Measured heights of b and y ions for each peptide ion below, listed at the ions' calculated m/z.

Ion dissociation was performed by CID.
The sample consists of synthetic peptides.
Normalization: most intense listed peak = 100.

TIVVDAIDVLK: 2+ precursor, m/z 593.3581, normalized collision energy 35
-----
215.139 / 29 = b2,
260.197 / 3 = y2,
314.207 / 21 = b3,
359.265 / 3 = y3,
413.276 / 11 = b4,
474.292 / 11 = y4,
486.292 / 12 = y9^2,
528.303 / 4 = b5,
587.376 / 5 = y5,
658.413 / 7 = y6,
712.424 / 4 = b7,
773.440 / 34 = y7,
827.451 / 1 = b8,
872.509 / 41 = y8,
926.519 / 2 = b9,
971.577 / 100 = y9,
1039.603 / 3 = b10
-----

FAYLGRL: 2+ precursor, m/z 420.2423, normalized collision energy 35
-----
219.113 / 45 = b2,
311.190 / 13 = y5^2,
345.224 / 44 = y3,
346.708 / 8 = y6^2,
354.695 / 4 = b6^2,
382.176 / 25 = b3,
458.309 / 29 = y4,
495.260 / 18 = b4,
621.372 / 100 = y5,
692.409 / 5 = y6,
708.383 / 2 = b6
-----

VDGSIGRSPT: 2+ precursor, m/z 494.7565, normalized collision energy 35
-----
215.103 / 10 = b2,
217.118 / 11 = y2,
272.124 / 4 = b3,
304.150 / 6 = y3,
315.682 / 2 = y6^2,
359.156 / 10 = b4,
387.709 / 6 = y8^2,
435.227 / 17 = b9^2,
445.222 / 7 = y9^2,
460.251 / 8 = y4,
472.240 / 24 = b5,
517.273 / 100 = y5,
529.262 / 2 = b6,
630.357 / 37 = y6,
685.363 / 12 = b7,
717.389 / 7 = y7,
772.395 / 16 = b8,
774.410 / 29 = y8,
869.448 / 2 = b9,
889.437 / 6 = y9
-----